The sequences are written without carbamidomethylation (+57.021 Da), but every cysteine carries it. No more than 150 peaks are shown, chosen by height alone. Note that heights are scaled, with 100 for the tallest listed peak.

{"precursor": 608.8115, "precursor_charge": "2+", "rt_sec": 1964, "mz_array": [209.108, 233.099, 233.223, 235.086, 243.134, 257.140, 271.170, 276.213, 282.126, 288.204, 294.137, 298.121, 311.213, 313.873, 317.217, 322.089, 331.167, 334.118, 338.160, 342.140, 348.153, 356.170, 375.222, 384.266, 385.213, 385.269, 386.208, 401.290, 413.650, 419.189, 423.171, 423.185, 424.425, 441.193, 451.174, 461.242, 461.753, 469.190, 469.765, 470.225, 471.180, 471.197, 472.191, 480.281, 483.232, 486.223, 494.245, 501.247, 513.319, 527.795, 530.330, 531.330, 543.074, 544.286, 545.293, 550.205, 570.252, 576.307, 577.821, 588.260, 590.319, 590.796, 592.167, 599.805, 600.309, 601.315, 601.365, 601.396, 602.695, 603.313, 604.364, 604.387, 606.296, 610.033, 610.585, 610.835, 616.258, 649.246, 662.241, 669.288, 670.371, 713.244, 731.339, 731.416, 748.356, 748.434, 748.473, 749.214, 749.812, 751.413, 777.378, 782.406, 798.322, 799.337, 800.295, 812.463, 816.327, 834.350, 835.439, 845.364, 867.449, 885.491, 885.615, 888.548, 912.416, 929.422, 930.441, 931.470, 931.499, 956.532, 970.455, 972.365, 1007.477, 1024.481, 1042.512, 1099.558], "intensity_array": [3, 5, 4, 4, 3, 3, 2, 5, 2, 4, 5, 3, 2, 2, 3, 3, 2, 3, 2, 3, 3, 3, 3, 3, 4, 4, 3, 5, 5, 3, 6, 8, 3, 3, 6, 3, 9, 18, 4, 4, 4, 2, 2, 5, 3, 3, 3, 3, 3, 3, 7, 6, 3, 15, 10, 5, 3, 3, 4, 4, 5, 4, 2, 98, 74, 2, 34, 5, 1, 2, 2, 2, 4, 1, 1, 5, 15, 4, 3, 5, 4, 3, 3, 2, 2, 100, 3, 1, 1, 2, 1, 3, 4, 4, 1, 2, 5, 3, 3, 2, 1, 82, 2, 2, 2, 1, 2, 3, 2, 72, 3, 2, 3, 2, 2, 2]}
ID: EMAHFAEIIR [99%]
Elemental formula: C54H85N15O15S
Monoisotopic mass: 1215.6070 Da
Bonds covered: 9 of 9
Protein match: Myo-inositol 2-dehydrogenase IdhA (idhA, A0A0H3C7V9)
Residues: 285-294
Neutral mass: 1215.608 Da
Peak labels: y6 748.434; p-H2O²⁺ 599.805; y7 885.491; p-H2O²⁺ iso1 600.309; y8 956.532; y5 601.365; b4 469.190; b5 616.258; y9²⁺ 544.286; y4 530.330; b4-H2O 451.174; b6-H2O 669.288; a2 233.099; b7 816.327; y3 401.290; y2 288.204; y8-H2O²⁺ 469.765; a5 588.260; b7-H2O 798.322; internal FAE 348.153; a4 441.193; internal EI 243.134; internal AHF 356.170; y3-NH3 384.266; internal FAEI 461.242; y6-NH3 731.416; b9 1042.512; b9-H2O 1024.481; b8 929.422

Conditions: This one is from Caulobacter vibrioides NA1000. Periplasmic/OM extraction with Zwittergent, FASP digestion with trypsin or trypsin/Glu-C, nanoElute C18 column, timsTOF Pro PASEF, Mascot search. Recorded for this sample: strain: NA1000; medium: PYE. Peptides were generated by digestion with trypsin. For these measurements the instrument was timsTOF Pro.